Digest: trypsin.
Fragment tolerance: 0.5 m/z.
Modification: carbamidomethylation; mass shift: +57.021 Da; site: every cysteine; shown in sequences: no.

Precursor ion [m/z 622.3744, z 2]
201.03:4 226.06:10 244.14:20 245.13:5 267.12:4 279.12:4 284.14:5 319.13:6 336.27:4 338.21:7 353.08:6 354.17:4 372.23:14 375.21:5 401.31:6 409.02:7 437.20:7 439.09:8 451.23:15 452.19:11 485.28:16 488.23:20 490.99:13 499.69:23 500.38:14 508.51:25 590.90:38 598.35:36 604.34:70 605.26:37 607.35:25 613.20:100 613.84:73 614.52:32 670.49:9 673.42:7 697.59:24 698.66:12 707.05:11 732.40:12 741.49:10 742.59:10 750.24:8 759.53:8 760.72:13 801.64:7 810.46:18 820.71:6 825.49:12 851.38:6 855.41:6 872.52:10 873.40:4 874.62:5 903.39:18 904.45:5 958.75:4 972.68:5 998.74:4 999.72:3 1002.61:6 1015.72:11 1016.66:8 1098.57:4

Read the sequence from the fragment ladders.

For the precursor at m/z 622.3744 in charge state 2+, the neutral mass is 1242.734 Da.

Start at 19.018 (water plus a proton) and follow the y series from the C-terminus:
y2 244.14: +225.12 = a gap consistent with K/Q + P
y3 372.23: +128.09 = K/Q
y4 485.28: +113.05 = L/I
y5 598.35: +113.07 = L/I
y6 697.59: +99.24 = V
y7 825.49: +127.90 = K/Q
y 1015.72: +190.23 = a gap, not read here
Step from the final y ion to the whole peptide (MH+): 228.02 = a gap consistent with D + L/I, or E + V, or M + P, or N + N

Together the steps give {228.02}{190.23}(K/Q)VLL(K/Q){225.12}, with each open stretch written as its mass. L stands for leucine or isoleucine, which have the same mass.

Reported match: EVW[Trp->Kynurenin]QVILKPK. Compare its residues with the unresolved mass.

The gap of 228.02 is EV, calculated 228.111.
The gap of 190.23 is W[Trp->Kynurenin], calculated 190.074.
The gap of 225.12 is PK, calculated 225.148.
The whole peptide comes to 1242.734 Da, against 1242.734 measured.

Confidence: 90%
Peaks accounted for:
m/z 201.03: a2
m/z 226.06: y2-H2O
m/z 244.14: y2
m/z 372.23: y3
m/z 485.28: y4
m/z 508.51: y8 2+
m/z 598.35: y5
m/z 613.20: prec-H2O 2+
m/z 697.59: y6
m/z 698.66: y6 iso1
m/z 825.49: y7
m/z 855.41: b7-NH3
m/z 872.52: b7
m/z 873.40: b7 iso1
m/z 1015.72: y8
m/z 1016.66: y8 iso1